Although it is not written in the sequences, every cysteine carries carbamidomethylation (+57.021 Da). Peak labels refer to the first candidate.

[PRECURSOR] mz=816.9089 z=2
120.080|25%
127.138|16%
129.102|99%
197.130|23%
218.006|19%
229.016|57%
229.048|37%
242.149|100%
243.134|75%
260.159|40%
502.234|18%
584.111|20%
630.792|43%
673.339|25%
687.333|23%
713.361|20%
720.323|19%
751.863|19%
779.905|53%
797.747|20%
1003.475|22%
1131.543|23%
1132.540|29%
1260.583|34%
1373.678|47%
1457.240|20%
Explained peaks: 242.149 = y2-H2O; 243.134 = y2-NH3; 260.159 = y2; 502.234 = b8^2; 630.792 = b10^2; 687.333 = b11^2; 1003.475 = b8; 1131.543 = b9; 1132.540 = b9 M+1; 1260.583 = b10; 1373.678 = b11
Best hit: KDEEKMELQEIQL
Estimated confidence: tentative
Other contenders: KDEEKMEIQEIQL [tentative]
I/L variants: identical fragment masses.

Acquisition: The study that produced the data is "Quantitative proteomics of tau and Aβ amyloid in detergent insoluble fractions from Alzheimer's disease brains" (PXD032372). The sample comes from Homo sapiens. Sample details: material: frontal cortex; clinical group: Alzheimer's disease. The sample was digested using Lys-N. Precursors were fragmented using HCD; instrument: Orbitrap Eclipse.